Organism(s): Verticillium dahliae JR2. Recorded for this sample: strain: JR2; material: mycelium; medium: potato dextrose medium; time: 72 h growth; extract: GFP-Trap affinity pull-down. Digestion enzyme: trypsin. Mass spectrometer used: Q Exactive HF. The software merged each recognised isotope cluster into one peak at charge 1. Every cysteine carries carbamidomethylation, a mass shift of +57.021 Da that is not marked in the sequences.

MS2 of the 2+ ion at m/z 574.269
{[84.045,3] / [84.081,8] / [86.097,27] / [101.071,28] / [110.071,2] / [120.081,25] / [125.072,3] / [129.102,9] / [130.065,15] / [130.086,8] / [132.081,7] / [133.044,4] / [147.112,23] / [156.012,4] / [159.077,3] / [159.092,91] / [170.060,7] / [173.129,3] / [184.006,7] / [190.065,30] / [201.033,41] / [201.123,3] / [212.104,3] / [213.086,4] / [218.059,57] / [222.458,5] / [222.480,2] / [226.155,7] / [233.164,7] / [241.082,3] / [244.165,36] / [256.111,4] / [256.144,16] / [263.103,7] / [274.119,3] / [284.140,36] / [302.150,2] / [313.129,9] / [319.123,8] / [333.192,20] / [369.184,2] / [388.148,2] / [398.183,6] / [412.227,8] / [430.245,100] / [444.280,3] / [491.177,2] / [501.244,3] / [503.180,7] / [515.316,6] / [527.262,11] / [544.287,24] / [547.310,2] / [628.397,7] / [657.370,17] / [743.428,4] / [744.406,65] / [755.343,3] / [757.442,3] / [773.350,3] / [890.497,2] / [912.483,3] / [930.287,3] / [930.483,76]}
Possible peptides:
1. GCWSLNPWK 99%
Modified residues: only the fixed ones
Monoisotopic mass: 1146.5280 Da
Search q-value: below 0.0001
Protein's organism: Verticillium dahliae
Measured neutral mass: 1146.523 Da
Order not fixed by the main ion series: G1-C2
Peak identities: [(147.11, "y1"), (333.19, "y2"), (430.25, "y3"), (544.29, "y4"), (657.37, "y5"), (744.41, "y6"), (930.48, "y7"), (218.06, "b2"), (129.10, "y1-H2O"), (130.09, "y1-NH3"), (527.26, "y4-NH3"), (190.07, "a2"), (173.13, "int SL-CO"), (201.12, "int SL"), (212.10, "int NP"), (256.14, "int PW-CO"), (274.12, "int WS"), (284.14, "int PW"), (398.18, "int NPW"), (501.24, "int WSLN"), (84.08, "immonium K-NH3"), (86.10, "immonium L/I"), (133.04, "immonium C(cam)"), (159.09, "immonium W")]